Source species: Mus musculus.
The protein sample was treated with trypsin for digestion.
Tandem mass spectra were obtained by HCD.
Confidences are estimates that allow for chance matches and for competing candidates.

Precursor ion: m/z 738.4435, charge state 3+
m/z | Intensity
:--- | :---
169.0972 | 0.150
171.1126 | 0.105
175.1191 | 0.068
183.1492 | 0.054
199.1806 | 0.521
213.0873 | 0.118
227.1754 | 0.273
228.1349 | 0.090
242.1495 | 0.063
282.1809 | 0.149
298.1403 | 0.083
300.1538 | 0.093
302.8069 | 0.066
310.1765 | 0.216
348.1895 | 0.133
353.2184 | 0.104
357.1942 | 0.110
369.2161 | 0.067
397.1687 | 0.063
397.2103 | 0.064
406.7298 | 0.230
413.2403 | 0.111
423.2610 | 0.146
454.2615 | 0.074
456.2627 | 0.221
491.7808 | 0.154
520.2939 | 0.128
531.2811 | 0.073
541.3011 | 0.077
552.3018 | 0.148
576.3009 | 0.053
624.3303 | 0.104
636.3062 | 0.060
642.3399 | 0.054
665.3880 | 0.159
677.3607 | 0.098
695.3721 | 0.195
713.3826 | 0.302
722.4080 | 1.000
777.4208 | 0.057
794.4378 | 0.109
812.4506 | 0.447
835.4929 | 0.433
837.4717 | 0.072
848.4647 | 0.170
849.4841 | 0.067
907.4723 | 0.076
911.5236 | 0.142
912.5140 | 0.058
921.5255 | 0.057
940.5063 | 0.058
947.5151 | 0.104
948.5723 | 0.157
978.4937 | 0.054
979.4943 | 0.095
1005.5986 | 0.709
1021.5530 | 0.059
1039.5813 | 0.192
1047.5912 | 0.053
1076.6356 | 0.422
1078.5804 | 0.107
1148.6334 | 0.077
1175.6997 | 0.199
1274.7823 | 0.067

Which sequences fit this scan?
IIPAIATSTAVVAGLLGLELYK [confident, 99%]

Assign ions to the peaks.
169.0972 is int PA, 171.1126 is int AV, 199.1806 is a2, 227.1754 is b2, 228.1349 is int VAG, 242.1495 is int AGL, 282.1809 is int IPA, 300.1538 is int GLE, 310.1765 is y2, 353.2184 is int PAIA, 413.2403 is int LGLE, 423.2610 is y3, 541.3011 is int PAIATS, 552.3018 is y4, 665.3880 is y5, 722.4080 is y6, 835.4929 is y7, 948.5723 is y8, 1005.5986 is y9, 1076.6356 is y10, 1175.6997 is y11, 1274.7823 is y12

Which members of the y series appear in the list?
y2, y3, y4, y5, y6, y7, y8, y9, y10, y11 and y12.